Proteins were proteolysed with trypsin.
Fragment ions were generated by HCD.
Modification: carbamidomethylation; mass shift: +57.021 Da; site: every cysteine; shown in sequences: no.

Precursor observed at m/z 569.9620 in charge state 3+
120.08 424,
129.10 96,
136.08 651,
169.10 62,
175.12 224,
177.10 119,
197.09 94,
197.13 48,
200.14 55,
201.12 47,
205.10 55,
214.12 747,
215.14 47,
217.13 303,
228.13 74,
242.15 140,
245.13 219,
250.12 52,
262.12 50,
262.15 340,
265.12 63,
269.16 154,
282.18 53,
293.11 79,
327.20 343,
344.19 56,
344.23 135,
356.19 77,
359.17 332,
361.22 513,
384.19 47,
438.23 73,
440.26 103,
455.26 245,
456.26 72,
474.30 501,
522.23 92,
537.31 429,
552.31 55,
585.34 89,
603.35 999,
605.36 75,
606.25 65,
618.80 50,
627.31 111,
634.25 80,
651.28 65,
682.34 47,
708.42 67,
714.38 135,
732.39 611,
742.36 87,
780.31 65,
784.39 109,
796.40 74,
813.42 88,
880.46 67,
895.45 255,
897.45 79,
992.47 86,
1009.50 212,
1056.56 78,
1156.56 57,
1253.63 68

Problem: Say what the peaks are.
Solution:
175.12,y1
262.15,y2
361.22,y3
474.30,y4
603.35,y5
732.39,y6
895.45,y7
1009.50,y8
1156.56,y9
627.31,y10^2
214.12,b2
327.20,b3
455.26,b4
552.31,b5
813.42,b7
245.13,y2-17
344.19,y3-17
585.34,y5-18
714.38,y6-18
992.47,y8-17
618.80,y10-17^2
197.09,b2-17
438.23,b4-17
796.40,b7-17
200.14,int(NL-28)
228.13,int(NL)
242.15,int(LQ)
262.12,int(FN)
265.12,int(YE-28)
293.11,int(YE)
356.19,int(NLQ)
359.17,int(PFN)
522.23,int(PFNY)
120.08,immonium F
136.08,immonium Y

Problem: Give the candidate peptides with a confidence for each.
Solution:
- VNLQPFNYEEIVSR 0.99

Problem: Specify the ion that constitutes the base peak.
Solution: m/z 603.35 is assigned as y5, that is, the last 5 residues (EIVSR), charge 1+.